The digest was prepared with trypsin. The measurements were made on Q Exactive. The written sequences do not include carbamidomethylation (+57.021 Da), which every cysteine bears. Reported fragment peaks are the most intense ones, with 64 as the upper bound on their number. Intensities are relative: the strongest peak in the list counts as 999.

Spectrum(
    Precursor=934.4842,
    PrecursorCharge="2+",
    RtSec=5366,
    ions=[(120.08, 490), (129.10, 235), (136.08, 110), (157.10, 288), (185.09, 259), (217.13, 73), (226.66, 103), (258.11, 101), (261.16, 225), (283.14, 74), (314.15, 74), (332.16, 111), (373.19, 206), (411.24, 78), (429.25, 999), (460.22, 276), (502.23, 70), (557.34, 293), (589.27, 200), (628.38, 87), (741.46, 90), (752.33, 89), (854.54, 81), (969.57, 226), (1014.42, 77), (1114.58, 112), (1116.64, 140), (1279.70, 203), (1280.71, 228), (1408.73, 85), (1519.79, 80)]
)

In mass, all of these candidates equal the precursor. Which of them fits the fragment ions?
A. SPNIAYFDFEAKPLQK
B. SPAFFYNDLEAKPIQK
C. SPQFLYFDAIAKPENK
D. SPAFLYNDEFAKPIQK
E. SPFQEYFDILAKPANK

E fits best.

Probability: 99%
Labelled peaks: 261.16 is y2+, 429.25 is y4+, 557.34 is y5+, 628.38 is y6+, 741.46 is y7+, 854.54 is y8+, 969.57 is y9+, 1116.64 is y10+, 1279.70 is y11+, 1408.73 is y12+, 185.09 is b2+, 332.16 is b3+, 460.22 is b4+, 589.27 is b5+, 752.33 is b6+, 1014.42 is b8+, 129.10 is y1-H2O+, 411.24 is y4-H2O+, 1519.79 is y13-NH3+, 314.15 is b3-H2O+, 157.10 is a2+, 258.11 is int QE, 283.14 is int PAN, 373.19 is int PFQ, 502.23 is int PFQE, 120.08 is immonium F, 136.08 is immonium Y, 1280.71 is y11+ M+1